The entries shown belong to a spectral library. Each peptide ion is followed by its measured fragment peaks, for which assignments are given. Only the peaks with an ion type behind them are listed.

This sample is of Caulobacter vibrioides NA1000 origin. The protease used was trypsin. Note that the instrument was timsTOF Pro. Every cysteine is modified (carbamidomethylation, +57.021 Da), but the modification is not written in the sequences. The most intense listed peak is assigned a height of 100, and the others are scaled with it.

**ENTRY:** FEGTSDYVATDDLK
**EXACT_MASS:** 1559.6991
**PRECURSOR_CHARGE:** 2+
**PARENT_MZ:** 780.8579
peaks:
249.123 [17.86] [a2]
260.195 [3.86] [y2]
277.116 [26.49] [b2]
334.140 [11.21] [b3]
361.137 [2.49] [internal GTSD]
403.147 [8.97] [internal ATDD]
407.194 [3.44] [a4]
417.173 [5.23] [b4-H2O]
435.189 [11.42] [b4]
490.252 [12.98] [y4]
504.209 [3.21] [b5-H2O]
591.298 [22.84] [y5]
619.230 [5.82] [b6-H2O]
637.247 [11.03] [b6]
662.336 [76.66] [y6]
698.322 [1.99] [y13-H2O++]
761.401 [35.45] [y7]
881.367 [2.99] [b8-H2O]
899.379 [7.28] [b8]
924.466 [23.90] [y8]
952.401 [1.97] [b9-H2O]
970.421 [4.00] [b9]
1039.495 [12.67] [y9]
1071.460 [3.64] [b10]
1126.526 [12.02] [y10]
1227.577 [9.10] [y11]
1266.596 [13.60] [y12-H2O]
1284.598 [36.06] [y12]
1301.507 [3.72] [b12]
1413.645 [13.34] [y13]
1560.708 [100.00] [precursor]
END
ID confidence: very strong

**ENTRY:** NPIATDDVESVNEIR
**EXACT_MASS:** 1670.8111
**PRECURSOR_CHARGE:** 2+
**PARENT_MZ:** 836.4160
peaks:
307.174 [4.41] [b3-H2O]
325.187 [10.89] [b3]
378.213 [5.37] [b4-H2O]
379.197 [12.32] [b4-NH3]
396.226 [9.16] [b4]
497.273 [11.91] [b5]
612.302 [6.36] [b6]
710.297 [2.24] [b7-NH3]
717.389 [11.99] [y6]
722.347 [2.54] [y13-NH3++]
770.393 [2.43] [y14-H2O++]
826.387 [2.61] [b8]
846.433 [11.73] [y7]
938.416 [2.43] [b9-NH3]
1060.530 [8.68] [y9]
1276.615 [11.84] [y11]
1347.641 [4.23] [y12]
1460.711 [7.24] [y13]
1557.785 [10.44] [y14]
1671.821 [100.00] [precursor]
END
ID confidence: very strong

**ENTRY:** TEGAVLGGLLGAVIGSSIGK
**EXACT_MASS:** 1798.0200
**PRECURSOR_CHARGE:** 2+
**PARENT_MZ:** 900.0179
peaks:
231.097 [5.69] [b2]
288.117 [20.32] [b3]
317.215 [5.92] [y3]
331.160 [12.47] [a4]
341.147 [7.81] [b4-H2O]
341.217 [5.73] [internal GAVL]
357.179 [6.27] [internal EGAV]
359.156 [44.09] [b4]
404.249 [8.50] [y4]
430.229 [24.76] [a5]
440.213 [30.30] [b5-H2O]
458.224 [53.12] [b5]
491.286 [6.00] [y5]
543.315 [14.34] [a6]
548.304 [49.17] [y6]
553.299 [35.99] [b6-H2O]
571.308 [40.16] [b6]
600.333 [7.51] [a7]
610.322 [11.15] [b7-H2O]
628.330 [13.72] [b7]
661.387 [34.33] [y7]
667.343 [7.65] [b8-H2O]
685.351 [18.71] [b8]
760.456 [21.61] [y8]
770.443 [6.85] [a9]
780.423 [13.64] [b9-H2O]
798.435 [23.84] [b9]
831.487 [16.74] [y9]
888.512 [69.58] [y10]
891.006 [8.56] [precursor-H2O++]
893.501 [8.83] [b10-H2O]
911.519 [26.15] [b10]
968.541 [7.81] [b11]
1001.598 [35.94] [y11]
1039.574 [4.90] [b12]
1114.683 [6.87] [y12]
1138.645 [6.24] [b13]
1171.706 [13.55] [y13]
1228.728 [44.24] [y14]
1251.737 [3.92] [b14]
1341.805 [18.95] [y15]
1799.028 [100.00] [precursor]
END
ID confidence: very strong

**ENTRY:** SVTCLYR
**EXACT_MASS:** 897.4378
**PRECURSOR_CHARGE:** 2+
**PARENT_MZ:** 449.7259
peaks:
321.154 [7.81] [y2-NH3]
338.184 [11.79] [y2]
397.208 [2.56] [y6-H2O++]
434.243 [2.03] [y3-NH3]
594.271 [1.99] [y4-NH3]
611.290 [25.78] [y4]
695.320 [3.53] [y5-NH3]
712.341 [100.00] [y5]
794.400 [2.34] [y6-NH3]
END
ID confidence: strong